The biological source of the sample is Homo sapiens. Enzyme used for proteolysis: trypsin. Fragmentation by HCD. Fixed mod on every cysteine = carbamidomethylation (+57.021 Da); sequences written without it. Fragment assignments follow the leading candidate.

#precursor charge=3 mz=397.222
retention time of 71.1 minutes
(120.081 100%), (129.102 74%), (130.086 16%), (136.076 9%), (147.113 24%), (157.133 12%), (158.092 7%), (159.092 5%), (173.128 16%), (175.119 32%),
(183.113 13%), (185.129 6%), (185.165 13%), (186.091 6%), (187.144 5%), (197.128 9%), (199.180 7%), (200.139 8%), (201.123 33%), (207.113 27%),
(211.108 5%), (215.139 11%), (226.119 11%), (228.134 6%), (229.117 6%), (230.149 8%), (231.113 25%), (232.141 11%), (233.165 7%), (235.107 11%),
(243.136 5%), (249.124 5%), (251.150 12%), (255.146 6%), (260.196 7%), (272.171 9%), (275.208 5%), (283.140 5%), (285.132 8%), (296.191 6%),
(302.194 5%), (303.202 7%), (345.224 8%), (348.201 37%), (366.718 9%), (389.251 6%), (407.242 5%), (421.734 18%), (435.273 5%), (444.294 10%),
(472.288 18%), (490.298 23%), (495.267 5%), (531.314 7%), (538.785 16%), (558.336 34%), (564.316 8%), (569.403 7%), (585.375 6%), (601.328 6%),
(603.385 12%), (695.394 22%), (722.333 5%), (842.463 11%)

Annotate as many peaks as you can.
y1 175.119, y4 444.294, y5 558.336, y6 695.394, y6^2+ 348.201, y7 842.463, y7^2+ 421.734, y9^2+ 538.785, b2 201.123, y1-17 158.092, b2-18 183.113, a2 173.128, SF-28 internal 207.113, SF internal 235.107, FH internal 285.132, immonium F 120.081

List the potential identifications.
ISFFHNAVVR [almost certain, 99%]

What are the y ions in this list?
y1, y4, y5, y6, y7 and y9.

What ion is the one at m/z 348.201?
The ion y6^2+ accounts for m/z 348.201: the last 6 residues (HNAVVR), charge 2+.

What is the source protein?
DnaJ homolog subfamily C member 16 (DNAJC16, Q9Y2G8), residues 226 to 235.

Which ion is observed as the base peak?
The ion at m/z 120.081 is immonium F, corresponding to the immonium ion of phenylalanine.